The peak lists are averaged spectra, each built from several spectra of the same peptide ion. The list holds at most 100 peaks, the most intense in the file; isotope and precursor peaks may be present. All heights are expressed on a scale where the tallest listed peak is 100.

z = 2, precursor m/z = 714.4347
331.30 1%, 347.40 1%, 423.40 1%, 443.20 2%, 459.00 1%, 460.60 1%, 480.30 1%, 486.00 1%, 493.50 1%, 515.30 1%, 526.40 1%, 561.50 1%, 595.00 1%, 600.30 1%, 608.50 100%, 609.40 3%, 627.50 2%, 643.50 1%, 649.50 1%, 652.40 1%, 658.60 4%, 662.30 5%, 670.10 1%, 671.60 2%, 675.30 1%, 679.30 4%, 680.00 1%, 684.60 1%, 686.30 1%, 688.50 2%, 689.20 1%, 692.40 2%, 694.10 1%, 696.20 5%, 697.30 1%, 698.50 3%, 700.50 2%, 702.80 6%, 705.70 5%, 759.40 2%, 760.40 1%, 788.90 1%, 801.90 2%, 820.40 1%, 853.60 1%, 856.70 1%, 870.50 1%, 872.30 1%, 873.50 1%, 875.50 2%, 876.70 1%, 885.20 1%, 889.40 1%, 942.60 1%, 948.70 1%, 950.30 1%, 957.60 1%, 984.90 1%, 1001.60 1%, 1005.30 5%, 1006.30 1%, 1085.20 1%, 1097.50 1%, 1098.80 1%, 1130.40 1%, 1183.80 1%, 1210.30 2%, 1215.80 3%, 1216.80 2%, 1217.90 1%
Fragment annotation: [(1215.80, "y12"), (608.50, "y12^2"), (705.70, "precursor-18^2"), (1216.80, "y12 M+1")]
Sequence: LVPLGFSAQALIAK
Confidence in the match: 90%
Modifications: none
Molecular formula: C68H114N16O17
Share of listed intensity explained: 53%

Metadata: Sample source (organism): Schizosaccharomyces pombe. How were the ions fragmented? By CID. MS2 resolution: low (0.5 m/z tolerance).